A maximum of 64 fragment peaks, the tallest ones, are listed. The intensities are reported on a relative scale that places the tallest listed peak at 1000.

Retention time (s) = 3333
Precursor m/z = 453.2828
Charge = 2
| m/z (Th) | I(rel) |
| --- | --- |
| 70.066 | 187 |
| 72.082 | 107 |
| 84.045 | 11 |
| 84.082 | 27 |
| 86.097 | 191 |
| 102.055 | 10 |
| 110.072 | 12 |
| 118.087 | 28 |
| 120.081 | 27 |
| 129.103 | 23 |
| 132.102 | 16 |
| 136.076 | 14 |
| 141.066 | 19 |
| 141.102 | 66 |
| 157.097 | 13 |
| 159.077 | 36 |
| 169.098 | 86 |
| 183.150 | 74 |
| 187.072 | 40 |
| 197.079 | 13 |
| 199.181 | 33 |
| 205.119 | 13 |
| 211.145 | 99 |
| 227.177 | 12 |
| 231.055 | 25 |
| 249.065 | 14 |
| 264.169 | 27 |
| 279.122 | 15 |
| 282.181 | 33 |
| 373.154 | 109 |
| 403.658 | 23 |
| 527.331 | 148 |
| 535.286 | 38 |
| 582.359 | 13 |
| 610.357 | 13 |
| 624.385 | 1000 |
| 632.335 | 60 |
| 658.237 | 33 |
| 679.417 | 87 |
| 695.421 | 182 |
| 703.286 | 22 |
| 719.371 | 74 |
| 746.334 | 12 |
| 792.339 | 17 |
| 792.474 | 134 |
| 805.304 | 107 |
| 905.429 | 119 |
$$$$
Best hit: LPAPPARAL (99%)
Modified residues: none
Molecular formula: C42H72N12O10
Calculated mass: 904.5494 Da
Matched intensity: 65%
Organism: Homo sapiens
Interpreted peaks: immonium P at 70.066, immonium L/I at 86.097, y_1 at 132.102, int(PA-CO) at 141.102, int(PA) at 169.098, a_2 at 183.150, b_2 at 211.145, y_5++ at 264.169, b_3 at 282.181, y_5 at 527.331, y_6 at 624.385, y_7 at 695.421, y_8 at 792.474

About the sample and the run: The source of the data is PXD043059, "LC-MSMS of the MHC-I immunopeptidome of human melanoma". Species sampled: Homo sapiens. Undigested sample; no protease applied. The peptides were measured on orbitrap.